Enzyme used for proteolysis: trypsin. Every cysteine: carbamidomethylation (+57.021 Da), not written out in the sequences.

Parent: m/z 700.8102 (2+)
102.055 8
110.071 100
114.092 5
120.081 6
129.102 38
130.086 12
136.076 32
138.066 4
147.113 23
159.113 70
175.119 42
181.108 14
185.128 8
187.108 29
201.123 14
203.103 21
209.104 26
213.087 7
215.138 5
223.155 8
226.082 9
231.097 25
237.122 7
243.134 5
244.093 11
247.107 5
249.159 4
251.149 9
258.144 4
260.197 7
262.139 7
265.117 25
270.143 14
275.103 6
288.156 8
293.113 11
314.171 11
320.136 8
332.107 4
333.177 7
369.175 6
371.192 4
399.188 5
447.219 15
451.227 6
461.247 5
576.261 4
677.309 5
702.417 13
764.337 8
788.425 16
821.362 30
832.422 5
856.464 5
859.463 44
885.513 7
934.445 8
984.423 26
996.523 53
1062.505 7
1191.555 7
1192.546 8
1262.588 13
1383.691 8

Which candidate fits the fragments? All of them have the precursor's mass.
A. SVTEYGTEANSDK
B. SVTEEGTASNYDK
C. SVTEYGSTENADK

C, i.e. SVTEYGSTENADK.

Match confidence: secure, 99%
Annotated peaks: 102.055 [imm. E], 129.102 [y1-H2O+], 130.086 [y1-NH3+], 136.076 [imm. Y], 147.113 [y1+], 159.113 [a2+], 187.108 [b2+], 262.139 [y2+], 270.143 [b3-H2O+], 288.156 [b3+], 333.177 [y3+], 399.188 [b4-H2O+], 447.219 [y4+], 576.261 [y5+], 677.309 [y6+], 764.337 [y7+], 821.362 [y8+], 984.423 [y9+]